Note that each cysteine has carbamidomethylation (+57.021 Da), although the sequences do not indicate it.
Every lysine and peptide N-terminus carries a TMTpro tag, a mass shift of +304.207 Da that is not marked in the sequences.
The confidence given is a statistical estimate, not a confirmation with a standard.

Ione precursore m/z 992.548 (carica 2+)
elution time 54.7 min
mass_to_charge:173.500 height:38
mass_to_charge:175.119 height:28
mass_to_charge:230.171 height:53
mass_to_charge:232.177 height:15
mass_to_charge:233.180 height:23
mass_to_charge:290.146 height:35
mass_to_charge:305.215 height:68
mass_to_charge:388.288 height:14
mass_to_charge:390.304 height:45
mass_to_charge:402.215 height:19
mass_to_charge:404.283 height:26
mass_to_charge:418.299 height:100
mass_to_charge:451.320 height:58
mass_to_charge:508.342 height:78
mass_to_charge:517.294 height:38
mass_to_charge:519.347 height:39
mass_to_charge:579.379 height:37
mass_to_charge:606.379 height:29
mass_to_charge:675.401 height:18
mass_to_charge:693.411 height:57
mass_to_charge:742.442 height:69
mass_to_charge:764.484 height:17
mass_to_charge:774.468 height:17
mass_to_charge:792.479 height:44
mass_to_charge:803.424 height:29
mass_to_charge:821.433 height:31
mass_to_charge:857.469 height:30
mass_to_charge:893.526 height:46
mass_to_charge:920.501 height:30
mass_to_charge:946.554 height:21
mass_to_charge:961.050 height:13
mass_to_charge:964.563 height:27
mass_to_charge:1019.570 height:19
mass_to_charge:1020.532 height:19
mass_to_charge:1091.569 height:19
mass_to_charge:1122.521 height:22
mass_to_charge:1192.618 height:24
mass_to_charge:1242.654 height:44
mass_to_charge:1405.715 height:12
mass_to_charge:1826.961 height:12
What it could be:
1. LTSSVTAYDYAGK (confident, 99%)
PTMs: only the fixed ones
Elemental formula: C77[13C]14H144N16[15N]4O28
Calculated mass: 1983.0810 Da
Bond coverage: 12 of 12
Explained peaks:
mass_to_charge:173.500 height:38 assignment:n/a
mass_to_charge:175.119 height:28 assignment:n/a
mass_to_charge:230.171 height:53 assignment:n/a
mass_to_charge:232.177 height:15 assignment:n/a
mass_to_charge:233.180 height:23 assignment:n/a
mass_to_charge:290.146 height:35 assignment:n/a
mass_to_charge:305.215 height:68 assignment:whole tag
mass_to_charge:388.288 height:14 assignment:n/a
mass_to_charge:390.304 height:45 assignment:a1
mass_to_charge:402.215 height:19 assignment:n/a
mass_to_charge:404.283 height:26 assignment:n/a
mass_to_charge:418.299 height:100 assignment:b1
mass_to_charge:451.320 height:58 assignment:y1
mass_to_charge:508.342 height:78 assignment:y2
mass_to_charge:517.294 height:38 assignment:n/a
mass_to_charge:519.347 height:39 assignment:b2
mass_to_charge:579.379 height:37 assignment:y3
mass_to_charge:606.379 height:29 assignment:b3
mass_to_charge:675.401 height:18 assignment:b4-18
mass_to_charge:693.411 height:57 assignment:b4
mass_to_charge:742.442 height:69 assignment:y4
mass_to_charge:764.484 height:17 assignment:a5
mass_to_charge:774.468 height:17 assignment:b5-18
mass_to_charge:792.479 height:44 assignment:b5
mass_to_charge:803.424 height:29 assignment:n/a
mass_to_charge:821.433 height:31 assignment:n/a
mass_to_charge:857.469 height:30 assignment:y5
mass_to_charge:893.526 height:46 assignment:b6
mass_to_charge:920.501 height:30 assignment:n/a
mass_to_charge:946.554 height:21 assignment:b7-18
mass_to_charge:961.050 height:13 assignment:n/a
mass_to_charge:964.563 height:27 assignment:b7
mass_to_charge:1019.570 height:19 assignment:n/a
mass_to_charge:1020.532 height:19 assignment:y6
mass_to_charge:1091.569 height:19 assignment:y7
mass_to_charge:1122.521 height:22 assignment:n/a
mass_to_charge:1192.618 height:24 assignment:y8
mass_to_charge:1242.654 height:44 assignment:b9
mass_to_charge:1405.715 height:12 assignment:b10
mass_to_charge:1826.961 height:12 assignment:n/a

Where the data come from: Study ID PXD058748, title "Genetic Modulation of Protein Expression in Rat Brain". Organism: Rattus norvegicus. Sample conditions: material: whole brain. For digestion, trypsin was used. MS/MS on Orbitrap Fusion, fragmentation by HCD.